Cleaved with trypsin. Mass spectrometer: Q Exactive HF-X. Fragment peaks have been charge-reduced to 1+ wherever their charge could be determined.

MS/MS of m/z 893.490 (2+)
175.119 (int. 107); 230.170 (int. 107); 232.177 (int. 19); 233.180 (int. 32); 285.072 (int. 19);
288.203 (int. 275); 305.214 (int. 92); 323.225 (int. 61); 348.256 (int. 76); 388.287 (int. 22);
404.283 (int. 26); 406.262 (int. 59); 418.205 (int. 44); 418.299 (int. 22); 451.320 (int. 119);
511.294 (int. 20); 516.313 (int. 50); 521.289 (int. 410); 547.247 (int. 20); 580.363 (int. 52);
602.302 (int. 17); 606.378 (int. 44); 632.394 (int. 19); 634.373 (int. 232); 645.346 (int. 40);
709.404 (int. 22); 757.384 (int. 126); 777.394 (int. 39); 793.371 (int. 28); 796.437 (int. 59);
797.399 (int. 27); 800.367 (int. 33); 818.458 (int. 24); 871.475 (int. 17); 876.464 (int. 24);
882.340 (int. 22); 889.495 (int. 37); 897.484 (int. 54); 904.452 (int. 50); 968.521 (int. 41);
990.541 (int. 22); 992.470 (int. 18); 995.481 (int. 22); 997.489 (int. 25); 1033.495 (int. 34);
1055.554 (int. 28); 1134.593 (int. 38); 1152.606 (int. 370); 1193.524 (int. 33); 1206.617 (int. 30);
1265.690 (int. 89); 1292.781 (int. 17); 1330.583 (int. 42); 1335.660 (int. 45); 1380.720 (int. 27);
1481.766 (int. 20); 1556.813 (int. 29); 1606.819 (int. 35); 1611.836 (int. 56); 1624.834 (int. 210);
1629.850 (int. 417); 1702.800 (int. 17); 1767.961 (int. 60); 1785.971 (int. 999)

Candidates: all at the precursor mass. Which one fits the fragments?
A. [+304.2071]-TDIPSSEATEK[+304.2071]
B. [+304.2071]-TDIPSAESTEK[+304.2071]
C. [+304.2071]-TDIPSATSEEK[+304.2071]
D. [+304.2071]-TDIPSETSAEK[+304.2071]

C.

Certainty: 99%
Peak assignments: 305.21: cleaved tag; 406.26: b1; 451.32: y1; 521.29: b2; 580.36: y2; 606.38: a3; 634.37: b3; 709.40: y3; 796.44: y4; 818.46: b5; 889.50: b6; 897.48: y5; 968.52: y6; 990.54: b7; 1055.55: y7; 1134.59: y8-H2O; 1152.61: y8; 1206.62: b9; 1265.69: y9; 1335.66: b10; 1380.72: y10; 1785.97: parent